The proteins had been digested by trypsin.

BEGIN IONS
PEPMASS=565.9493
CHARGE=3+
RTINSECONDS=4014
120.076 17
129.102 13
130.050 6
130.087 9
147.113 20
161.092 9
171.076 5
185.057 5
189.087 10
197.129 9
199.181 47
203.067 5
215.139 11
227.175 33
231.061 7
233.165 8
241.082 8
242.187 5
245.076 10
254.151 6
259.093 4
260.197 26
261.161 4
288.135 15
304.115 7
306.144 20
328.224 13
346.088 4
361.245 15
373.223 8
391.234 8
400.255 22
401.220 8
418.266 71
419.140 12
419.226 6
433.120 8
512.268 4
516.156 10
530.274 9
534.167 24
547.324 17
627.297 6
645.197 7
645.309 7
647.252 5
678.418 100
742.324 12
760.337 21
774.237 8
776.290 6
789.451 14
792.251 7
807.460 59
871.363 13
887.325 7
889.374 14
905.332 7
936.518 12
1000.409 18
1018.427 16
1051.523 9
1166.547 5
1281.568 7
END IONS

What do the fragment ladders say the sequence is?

The precursor appears at m/z 565.9493 with charge 3+; its neutral mass is 1694.826 Da.

y ions in order from the C-terminus, measured from water plus a proton (19.018):
y1 147.113: +128.095 = K
y2 260.197: +113.084 = L/I
y3 361.245: +101.048 = T
y4 418.266: +57.021 = G
y6 678.418: +260.152 = tentatively F + L/I, order unknown
y7 807.460: +129.042 = E
y8 936.518: +129.058 = E
From the last y ion to the whole peptide (MH+): 759.32 = residues left unassigned

b ladder from the N-terminus, baseline proton = 1.007:
b2 227.175: +226.168 = maybe L/I + L/I
b3 328.224: +101.049 = T
b5 530.274: +202.050 = tentatively D + S, order unknown
b6 645.309: +115.035 = D
b7 760.337: +115.028 = D
b8 889.374: +129.037 = E
b9 1018.427: +129.053 = E

Result: {226.168}T{202.050}DDEE{260.152}GTLK, incomplete where a mass is shown. Mass does not tell L from I, so L stands for either.

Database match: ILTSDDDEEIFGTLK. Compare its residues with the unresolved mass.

The gap of 226.168 is IL, calculated 226.168.
The gap of 202.050 is SD, calculated 202.059.
The gap of 260.152 is IF, calculated 260.152.
The peptide's calculated mass is 1694.825 Da.

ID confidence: near certain
Ions assigned: y1-H2O+ 129.10, y1-NH3+ 130.09, y1+ 147.11, internal TS-CO 161.09, internal TS-H2O 171.08, internal SD-H2O 185.06, internal TS 189.09, internal LT-H2O 197.13, a2+ 199.18, internal SD 203.07, internal LT 215.14, b2+ 227.18, internal DD 231.06, internal IF-CO 233.17, internal EE-H2O 241.08, y2-H2O+ 242.19, internal DE 245.08, internal EE 259.09, y2+ 260.20, internal IF 261.16, internal FGT-H2O 288.14, internal TSD 304.12, internal FGT 306.14, b3+ 328.22, internal DDD 346.09, y3+ 361.25, y4-H2O+ 400.26, y4+ 418.27, internal TSDD 419.14, internal IFGT 419.23, internal SDDD 433.12, b5-H2O+ 512.27, b5+ 530.27, y5-H2O+ 547.32, b6-H2O+ 627.30, b6+ 645.31, y6+ 678.42, b7-H2O+ 742.32, b7+ 760.34, y7-H2O+ 789.45, y7+ 807.46, b8-H2O+ 871.36, b8+ 889.37, y8+ 936.52, b9-H2O+ 1000.41, b9+ 1018.43, y9+ 1051.52, y10+ 1166.55, y11+ 1281.57